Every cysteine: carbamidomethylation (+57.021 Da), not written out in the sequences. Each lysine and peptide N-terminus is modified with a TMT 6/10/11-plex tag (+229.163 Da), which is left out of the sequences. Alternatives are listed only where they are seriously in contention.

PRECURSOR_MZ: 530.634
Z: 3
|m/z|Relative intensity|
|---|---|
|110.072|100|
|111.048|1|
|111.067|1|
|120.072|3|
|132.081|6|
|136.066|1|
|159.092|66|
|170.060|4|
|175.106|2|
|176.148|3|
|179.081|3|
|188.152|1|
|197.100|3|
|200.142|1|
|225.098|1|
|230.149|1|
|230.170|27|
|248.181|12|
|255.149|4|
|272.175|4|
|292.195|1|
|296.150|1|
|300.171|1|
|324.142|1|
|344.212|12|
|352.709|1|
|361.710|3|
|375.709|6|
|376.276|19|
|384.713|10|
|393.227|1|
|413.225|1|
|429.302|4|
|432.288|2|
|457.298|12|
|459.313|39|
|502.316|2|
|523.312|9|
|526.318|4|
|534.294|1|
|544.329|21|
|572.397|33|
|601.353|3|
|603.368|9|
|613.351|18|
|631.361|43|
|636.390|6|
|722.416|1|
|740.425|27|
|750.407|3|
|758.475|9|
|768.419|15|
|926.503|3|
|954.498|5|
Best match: NLSSHWLM(+15.99)K (confidence 0.99)
Mods: oxidation on M8
Calculated monoisotopic mass: 1588.8801 Da
Protein match: Thymocyte nuclear protein 1 (THYN1, Q9P016)
Neutral mass: 1588.880 Da
Fragment annotation:
110.07	immonium H
159.09	immonium W
225.10	internal-SH
230.17	tag ion
272.18	internal-WL-CO
300.17	internal-WL
344.21	b1
375.71	b5-H2O²⁺
376.28	y1
384.71	b5²⁺
429.30	a2
457.30	b2
459.31	y2-CH4SO
523.31	y2
526.32	b3-H2O
534.29	b7²⁺
544.33	b3
572.40	y3-CH4SO
603.37	a4
613.35	b4-H2O
631.36	b4
636.39	y3
740.43	a5
750.41	b5-H2O
758.48	y4-CH4SO
768.42	b5
926.50	a6
954.50	b6

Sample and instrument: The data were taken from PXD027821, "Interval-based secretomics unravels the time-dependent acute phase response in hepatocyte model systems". Organism of origin: Homo sapiens. Sample conditions: material: secretome (cell culture supernatant). Protease: trypsin. The mass spectrometer was Q Exactive.